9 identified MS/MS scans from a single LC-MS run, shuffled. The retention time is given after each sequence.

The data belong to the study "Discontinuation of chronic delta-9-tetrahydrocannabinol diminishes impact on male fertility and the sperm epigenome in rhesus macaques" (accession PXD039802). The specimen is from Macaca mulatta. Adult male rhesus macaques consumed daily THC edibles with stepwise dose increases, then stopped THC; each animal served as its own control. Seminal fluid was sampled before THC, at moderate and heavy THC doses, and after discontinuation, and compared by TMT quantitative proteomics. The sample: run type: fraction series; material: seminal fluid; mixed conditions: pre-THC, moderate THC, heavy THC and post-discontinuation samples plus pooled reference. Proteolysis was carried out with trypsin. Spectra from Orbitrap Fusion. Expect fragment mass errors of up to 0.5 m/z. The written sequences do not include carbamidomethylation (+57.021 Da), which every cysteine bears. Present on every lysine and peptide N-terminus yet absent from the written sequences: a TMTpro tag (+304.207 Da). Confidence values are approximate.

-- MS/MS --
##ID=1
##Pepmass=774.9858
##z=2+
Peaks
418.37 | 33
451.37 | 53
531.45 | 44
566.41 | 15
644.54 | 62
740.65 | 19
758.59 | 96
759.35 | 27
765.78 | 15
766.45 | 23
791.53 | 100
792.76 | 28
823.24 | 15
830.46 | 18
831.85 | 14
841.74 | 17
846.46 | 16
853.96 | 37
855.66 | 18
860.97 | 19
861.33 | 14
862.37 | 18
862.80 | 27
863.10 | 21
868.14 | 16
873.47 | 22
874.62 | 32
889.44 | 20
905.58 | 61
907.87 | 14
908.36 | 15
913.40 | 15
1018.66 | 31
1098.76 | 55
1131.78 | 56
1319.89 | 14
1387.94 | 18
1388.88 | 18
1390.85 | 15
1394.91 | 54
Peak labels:
y4: 791.53
b4: 758.59
b3: 644.54
y5: 905.58
y7: 1131.78
b7: 1098.76
y1: 451.37
b2: 531.45
b1: 418.37
y6: 1018.66
b4-H2O: 740.65
b5: 855.66
y2: 566.41
Leading candidate: ILLNPQDK
Reliability: 0.99
Retention time: 73.6 min

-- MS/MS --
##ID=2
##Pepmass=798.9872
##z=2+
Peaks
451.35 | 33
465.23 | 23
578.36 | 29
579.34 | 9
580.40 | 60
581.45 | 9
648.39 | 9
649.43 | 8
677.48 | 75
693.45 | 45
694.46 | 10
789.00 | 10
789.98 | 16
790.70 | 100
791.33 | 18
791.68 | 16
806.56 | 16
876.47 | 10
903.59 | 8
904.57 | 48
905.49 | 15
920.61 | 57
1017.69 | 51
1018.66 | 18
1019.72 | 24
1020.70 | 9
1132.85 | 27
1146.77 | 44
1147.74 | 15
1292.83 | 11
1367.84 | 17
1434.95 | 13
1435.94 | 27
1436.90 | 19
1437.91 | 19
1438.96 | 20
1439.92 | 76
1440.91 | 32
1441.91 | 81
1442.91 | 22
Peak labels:
b3: 677.48
y2: 580.40
y5: 920.61
b6: 1017.69
b5: 904.57
y3: 693.45
b7: 1146.77
y1: 451.35
b2: 578.36
y7: 1132.85
y6: 1019.72
b1: 465.23
b4: 791.33
b6 isotope: 1018.66
precursor-H2O++: 789.98
y4: 806.56
b7 isotope: 1147.74
b5 isotope: 905.49
y3 isotope: 694.46
b2 isotope: 579.34
y6 isotope: 1020.70
y2 isotope: 581.45
y5-NH3: 903.59
Leading candidate: CLVNLIEK
Reliability: 0.99
Retention time: 87.5 min

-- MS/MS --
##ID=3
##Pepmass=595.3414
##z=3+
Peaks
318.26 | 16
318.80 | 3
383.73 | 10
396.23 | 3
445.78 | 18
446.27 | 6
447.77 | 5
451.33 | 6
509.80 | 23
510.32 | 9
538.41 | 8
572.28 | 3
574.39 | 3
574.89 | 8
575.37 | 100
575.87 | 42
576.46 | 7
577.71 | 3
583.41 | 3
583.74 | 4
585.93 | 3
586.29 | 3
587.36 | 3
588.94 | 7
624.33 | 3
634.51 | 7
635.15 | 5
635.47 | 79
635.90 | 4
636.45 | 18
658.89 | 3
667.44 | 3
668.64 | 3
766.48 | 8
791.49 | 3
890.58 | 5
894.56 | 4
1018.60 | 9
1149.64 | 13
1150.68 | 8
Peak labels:
b7++: 575.37
y3: 635.47
b6++: 509.80
b5++: 445.78
y3++: 318.26
b7: 1149.64
y4++: 383.73
b6: 1018.60
y4: 766.48
b7 isotope: 1150.68
y2: 538.41
y1: 451.33
b5: 890.58
y5++: 447.77
y5: 894.56
b4: 791.49
b9++: 667.44
Leading candidate: MLQNVQMPSK
Reliability: 0.99
Retention time: 76.4 min

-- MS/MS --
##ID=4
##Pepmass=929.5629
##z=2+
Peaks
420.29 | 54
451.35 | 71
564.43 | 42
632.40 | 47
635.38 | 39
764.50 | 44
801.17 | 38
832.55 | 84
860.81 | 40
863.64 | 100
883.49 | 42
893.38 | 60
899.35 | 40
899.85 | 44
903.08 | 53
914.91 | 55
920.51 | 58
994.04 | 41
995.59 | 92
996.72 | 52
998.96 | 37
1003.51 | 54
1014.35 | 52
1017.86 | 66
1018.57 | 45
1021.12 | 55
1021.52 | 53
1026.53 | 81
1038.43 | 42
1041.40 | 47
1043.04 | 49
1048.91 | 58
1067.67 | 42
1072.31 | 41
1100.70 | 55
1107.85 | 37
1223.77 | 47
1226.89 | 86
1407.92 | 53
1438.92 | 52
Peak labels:
y5: 863.64
b6: 995.59
y8: 1226.89
b5: 832.55
y6: 1026.53
y1: 451.35
precursor-H2O++: 920.51
b1: 420.29
b10: 1407.92
b6 isotope: 996.72
y10: 1438.92
b3: 632.40
b8: 1223.77
y4: 764.50
y2: 564.43
y3: 635.38
Leading candidate: DLVTVYVEALK
Reliability: 0.99
Retention time: 108.2 min

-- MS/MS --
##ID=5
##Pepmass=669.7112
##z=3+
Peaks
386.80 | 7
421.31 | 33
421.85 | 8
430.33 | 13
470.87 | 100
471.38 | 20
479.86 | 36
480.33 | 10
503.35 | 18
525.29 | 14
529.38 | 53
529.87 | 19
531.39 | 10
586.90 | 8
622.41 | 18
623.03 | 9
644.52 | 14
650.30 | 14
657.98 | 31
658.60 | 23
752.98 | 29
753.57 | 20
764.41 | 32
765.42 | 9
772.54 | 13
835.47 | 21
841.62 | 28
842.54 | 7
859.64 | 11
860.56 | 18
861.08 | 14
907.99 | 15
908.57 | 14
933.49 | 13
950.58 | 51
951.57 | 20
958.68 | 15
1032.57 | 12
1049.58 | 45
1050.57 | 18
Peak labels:
b7++: 529.38
y8: 950.58
y9: 1049.58
b6++: 479.86
y6: 764.41
b11++: 752.98
b5-H2O: 841.62
y7: 835.47
y8 isotope: 951.57
b13++: 860.56
y9 isotope: 1050.57
y4: 503.35
b9++: 622.41
b6: 958.68
b3: 644.52
y5: 650.30
y9++: 525.29
y8-NH3: 933.49
b4: 772.54
y9-NH3: 1032.57
b5: 859.64
b2: 531.39
y6 isotope: 765.42
b8++: 586.90
b4++: 386.80
Leading candidate: LLLQSVVDANM(+15.99)NTLR
Reliability: 0.99
Retention time: 96.4 min

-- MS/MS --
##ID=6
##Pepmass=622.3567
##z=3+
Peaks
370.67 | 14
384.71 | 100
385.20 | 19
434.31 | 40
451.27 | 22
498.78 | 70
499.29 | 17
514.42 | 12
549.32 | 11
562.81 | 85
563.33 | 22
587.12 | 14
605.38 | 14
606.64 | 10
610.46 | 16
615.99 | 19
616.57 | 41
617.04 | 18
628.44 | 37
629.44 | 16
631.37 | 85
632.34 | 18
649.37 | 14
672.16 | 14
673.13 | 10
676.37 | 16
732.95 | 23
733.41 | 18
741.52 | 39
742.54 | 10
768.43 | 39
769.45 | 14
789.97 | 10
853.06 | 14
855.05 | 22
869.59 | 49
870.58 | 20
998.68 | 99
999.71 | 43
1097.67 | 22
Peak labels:
b3++: 384.71
y8: 998.68
b2: 631.37
b6++: 562.81
b5++: 498.78
y7: 869.59
y8 isotope: 999.71
precursor-H2O+++: 616.57
b4++: 434.31
y6: 741.52
b3: 768.43
y5: 628.44
b9++: 732.95
y9: 1097.67
y7 isotope: 870.58
b2 isotope: 632.34
y5-H2O or b7-H2O++: 610.46
y5 isotope: 629.44
b8++: 676.37
b3 isotope: 769.45
y4: 514.42
y9++: 549.32
y6 isotope: 742.54
Leading candidate: YYHVEQLNLLLR
Reliability: 0.99
Retention time: 87.4 min

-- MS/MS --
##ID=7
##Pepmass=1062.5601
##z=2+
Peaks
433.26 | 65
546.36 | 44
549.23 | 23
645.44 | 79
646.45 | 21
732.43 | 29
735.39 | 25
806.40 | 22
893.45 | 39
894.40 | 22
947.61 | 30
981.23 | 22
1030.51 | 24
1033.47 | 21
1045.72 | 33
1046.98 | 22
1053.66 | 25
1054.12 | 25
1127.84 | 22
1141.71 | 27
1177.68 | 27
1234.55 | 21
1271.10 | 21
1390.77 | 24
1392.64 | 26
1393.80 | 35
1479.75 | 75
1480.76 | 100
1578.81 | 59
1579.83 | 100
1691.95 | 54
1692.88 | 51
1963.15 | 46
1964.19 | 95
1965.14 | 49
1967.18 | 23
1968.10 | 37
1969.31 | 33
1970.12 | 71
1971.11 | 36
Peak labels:
b3: 645.44
y13: 1479.75
b1: 433.26
y14: 1578.81
y15: 1691.95
y15 isotope: 1692.88
b2: 546.36
y7: 893.45
b6: 947.61
b4: 732.43
y10: 1177.68
y12: 1392.64
y5: 735.39
precursor-H2O++: 1053.66
y4: 549.23
y6: 806.40
y7 isotope: 894.40
a7: 1033.47
b3 isotope: 646.45
Leading candidate: QIVSSQNGLSAWTSWR
Reliability: 0.99
Retention time: 92.0 min

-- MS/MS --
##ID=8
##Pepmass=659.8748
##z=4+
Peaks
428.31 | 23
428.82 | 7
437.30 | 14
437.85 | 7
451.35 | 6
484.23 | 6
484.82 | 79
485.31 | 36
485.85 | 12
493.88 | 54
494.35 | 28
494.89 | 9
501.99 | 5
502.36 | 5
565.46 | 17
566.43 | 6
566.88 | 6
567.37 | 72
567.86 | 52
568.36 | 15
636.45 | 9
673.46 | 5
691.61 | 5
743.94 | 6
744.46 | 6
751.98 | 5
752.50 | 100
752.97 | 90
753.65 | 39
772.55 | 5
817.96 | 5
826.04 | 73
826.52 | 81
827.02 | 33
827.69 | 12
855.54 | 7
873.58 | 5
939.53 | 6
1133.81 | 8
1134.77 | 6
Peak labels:
y11++: 752.50
y12++: 826.04
y2: 565.46
b6++: 437.30
y3: 636.45
b8: 1133.81
b6-H2O: 855.54
y2 isotope: 566.43
y1: 451.35
b8 isotope: 1134.77
b5: 772.55
b4: 673.46
b6: 873.58
Leading candidate: ASPLVTLFPPSSEELQANK
Reliability: 0.99
Retention time: 101.3 min

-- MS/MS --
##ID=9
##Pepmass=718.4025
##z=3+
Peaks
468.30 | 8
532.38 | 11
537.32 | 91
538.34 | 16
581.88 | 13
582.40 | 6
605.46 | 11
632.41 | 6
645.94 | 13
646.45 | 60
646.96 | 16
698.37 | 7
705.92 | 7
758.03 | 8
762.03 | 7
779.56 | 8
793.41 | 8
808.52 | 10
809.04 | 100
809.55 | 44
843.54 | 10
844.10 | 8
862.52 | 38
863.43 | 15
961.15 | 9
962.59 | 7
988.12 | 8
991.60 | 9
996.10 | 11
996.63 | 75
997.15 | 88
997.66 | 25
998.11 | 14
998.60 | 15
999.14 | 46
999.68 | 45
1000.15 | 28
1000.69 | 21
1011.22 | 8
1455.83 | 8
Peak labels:
b8++: 809.04
y5: 537.32
b5++: 646.45
y8: 862.52
y5 isotope: 538.34
y8 isotope: 863.43
b4++: 581.88
b3++: 532.38
y12++: 843.54
y9: 991.60
b1: 468.30
y11++: 762.03
Leading candidate: YYKVEPLDFGGTR
Reliability: 0.99
Retention time: 78.8 min